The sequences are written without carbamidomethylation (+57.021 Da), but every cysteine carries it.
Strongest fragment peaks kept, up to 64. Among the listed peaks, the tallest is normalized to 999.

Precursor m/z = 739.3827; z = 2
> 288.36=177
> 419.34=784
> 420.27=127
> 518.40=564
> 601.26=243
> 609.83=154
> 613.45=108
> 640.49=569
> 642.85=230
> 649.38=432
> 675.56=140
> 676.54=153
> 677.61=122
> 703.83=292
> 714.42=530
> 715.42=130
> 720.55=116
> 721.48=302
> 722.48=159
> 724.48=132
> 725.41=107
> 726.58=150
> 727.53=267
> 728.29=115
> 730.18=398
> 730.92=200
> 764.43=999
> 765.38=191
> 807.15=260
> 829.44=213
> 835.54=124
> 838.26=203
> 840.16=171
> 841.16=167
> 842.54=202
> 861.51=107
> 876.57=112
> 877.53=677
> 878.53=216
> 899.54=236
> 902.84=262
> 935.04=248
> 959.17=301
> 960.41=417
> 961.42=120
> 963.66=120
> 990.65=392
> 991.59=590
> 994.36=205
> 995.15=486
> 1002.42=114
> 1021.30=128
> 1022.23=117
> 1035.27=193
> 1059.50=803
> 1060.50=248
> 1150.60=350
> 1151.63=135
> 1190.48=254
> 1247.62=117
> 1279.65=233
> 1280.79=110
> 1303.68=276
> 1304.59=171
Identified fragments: 288.36: y2 +LR | 419.34: y3 +M | 518.40: y4 +V | 649.38: y5 +M | 764.43: y6 +D | 877.53: y7 +L | 990.65: y8 +L | 1150.60: y9 +C | 1279.65: y10 +E | 640.49: y10^2 | 601.26: b5 | 714.42: b6 +L | 829.44: b7 +D | 960.41: b8 +M | 1059.50: b9 +V | 1190.48: b10 +M | 1303.68: b11 +L | 730.18: precursor-18^2 | 420.27: y3+i | 715.42: b6+i | 765.38: y6+i | 878.53: y7+i | 961.42: b8+i | 1060.50: b9+i | 1151.63: y9+i | 1280.79: y10+i | 1304.59: b11+i
Likeliest peptide: VVECLLDMVMLR
Confidence: 0.99
Elemental formula: C63H112N16O18S3 | Theoretical neutral mass: 1476.7503 Da | Error: +0.4 ppm | Bond coverage: 10 of 11 | Order taken from the database: none

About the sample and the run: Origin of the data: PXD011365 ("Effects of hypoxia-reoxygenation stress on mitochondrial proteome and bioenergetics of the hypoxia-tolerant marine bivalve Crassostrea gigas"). The sample derives from Magallana gigas. Recorded for this sample: material: gill mitochondria; extract: phosphoprotein-enriched mitochondrial proteins. Proteolysis: trypsin. MS2 resolution: low (0.5 m/z tolerance).